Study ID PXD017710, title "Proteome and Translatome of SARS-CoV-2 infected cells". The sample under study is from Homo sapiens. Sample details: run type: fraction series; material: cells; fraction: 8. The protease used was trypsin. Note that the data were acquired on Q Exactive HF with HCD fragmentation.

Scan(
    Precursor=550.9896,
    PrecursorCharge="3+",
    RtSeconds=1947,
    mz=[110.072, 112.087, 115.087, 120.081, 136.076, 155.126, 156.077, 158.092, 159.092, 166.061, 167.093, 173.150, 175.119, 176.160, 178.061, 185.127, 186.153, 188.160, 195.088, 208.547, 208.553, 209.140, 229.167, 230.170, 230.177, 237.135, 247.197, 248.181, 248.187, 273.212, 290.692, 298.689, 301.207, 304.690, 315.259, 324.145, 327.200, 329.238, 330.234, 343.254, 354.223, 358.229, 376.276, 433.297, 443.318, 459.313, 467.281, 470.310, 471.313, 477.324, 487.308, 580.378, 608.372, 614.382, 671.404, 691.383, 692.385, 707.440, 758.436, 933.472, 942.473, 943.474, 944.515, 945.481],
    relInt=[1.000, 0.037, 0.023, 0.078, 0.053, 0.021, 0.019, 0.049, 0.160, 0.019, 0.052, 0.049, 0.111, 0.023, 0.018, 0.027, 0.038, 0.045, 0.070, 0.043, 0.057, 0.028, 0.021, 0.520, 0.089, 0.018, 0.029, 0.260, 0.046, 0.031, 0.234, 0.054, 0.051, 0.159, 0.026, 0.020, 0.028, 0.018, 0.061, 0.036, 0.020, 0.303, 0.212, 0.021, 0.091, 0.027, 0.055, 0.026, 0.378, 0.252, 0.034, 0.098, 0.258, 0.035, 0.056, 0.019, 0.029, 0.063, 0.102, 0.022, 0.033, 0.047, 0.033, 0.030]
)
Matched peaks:
376.28 y1+
477.32 y2+
614.38 y3+
671.40 y4+
758.44 y5+
944.52 y6+
358.23 b1+
471.31 b2+
608.37 b3+
304.69 b3++
707.44 b4+
354.22 b4++
459.31 y2-H2O+
298.69 y3-H2O++
327.20 y4-H2O++
330.23 a1+
443.32 a2+
580.38 a3+
167.09 int(GH-CO)
195.09 int(GH)
209.14 int(HV-CO)
237.14 int(HV)
110.07 H immonium
159.09 W immonium
230.17 whole tag
Top hit: [TMT6plex]-QIHVWSGHTK[TMT6plex] (0.99)
Modified residues: a TMT 6/10/11-plex tag on the N-terminus and a TMT 6/10/11-plex tag on K10
Theoretical neutral mass: 1649.9408 Da
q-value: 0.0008
Protein: Pre-mRNA-processing factor 17 (CDC40, O60508)
Residues: 280-289